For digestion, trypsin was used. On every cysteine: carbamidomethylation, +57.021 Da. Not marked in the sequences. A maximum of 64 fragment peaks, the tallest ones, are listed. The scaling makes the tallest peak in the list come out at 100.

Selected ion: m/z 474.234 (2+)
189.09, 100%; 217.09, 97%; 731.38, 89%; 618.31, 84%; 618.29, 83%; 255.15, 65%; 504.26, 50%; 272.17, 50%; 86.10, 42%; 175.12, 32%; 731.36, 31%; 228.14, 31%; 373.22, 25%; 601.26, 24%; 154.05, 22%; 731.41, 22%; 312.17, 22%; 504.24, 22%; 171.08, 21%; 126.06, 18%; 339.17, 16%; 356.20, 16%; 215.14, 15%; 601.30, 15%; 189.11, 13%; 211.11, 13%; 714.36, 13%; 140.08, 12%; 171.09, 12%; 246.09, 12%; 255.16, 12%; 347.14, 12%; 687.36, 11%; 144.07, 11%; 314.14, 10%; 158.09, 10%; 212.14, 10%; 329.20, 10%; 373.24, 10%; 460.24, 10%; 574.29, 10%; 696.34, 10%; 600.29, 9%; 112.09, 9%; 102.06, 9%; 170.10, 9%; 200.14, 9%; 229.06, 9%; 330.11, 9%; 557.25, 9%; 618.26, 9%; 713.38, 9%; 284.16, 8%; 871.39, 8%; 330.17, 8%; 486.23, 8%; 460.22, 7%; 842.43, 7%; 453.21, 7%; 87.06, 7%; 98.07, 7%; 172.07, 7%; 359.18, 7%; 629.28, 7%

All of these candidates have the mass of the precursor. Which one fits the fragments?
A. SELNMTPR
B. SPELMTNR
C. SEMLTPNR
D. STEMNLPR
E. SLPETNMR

Option A: SELNMTPR. The b and y ions that match come to 6 for A, 1 for B, 2 for C, 3 for D and 1 for E.

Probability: 99%
Explained peaks:
  175.12 y(1) +R
  272.17 y(2) +P
  373.22 y(3) +T
  504.26 y(4) +M
  618.31 y(5) +N
  731.38 y(6) +L
  217.09 b(2) +SE
  330.17 b(3) +L
  158.09 y(1)-NH3
  255.15 y(2)-NH3
  356.20 y(3)-NH3
  600.29 y(5)-H2O
  713.38 y(6)-H2O
  714.36 y(6)-NH3
  842.43 y(7)-H2O
  189.09 a(2)
  200.14 LN-CO internal
  228.14 LN internal
  246.09 NM internal
  347.14 NMT internal
  359.18 LNM internal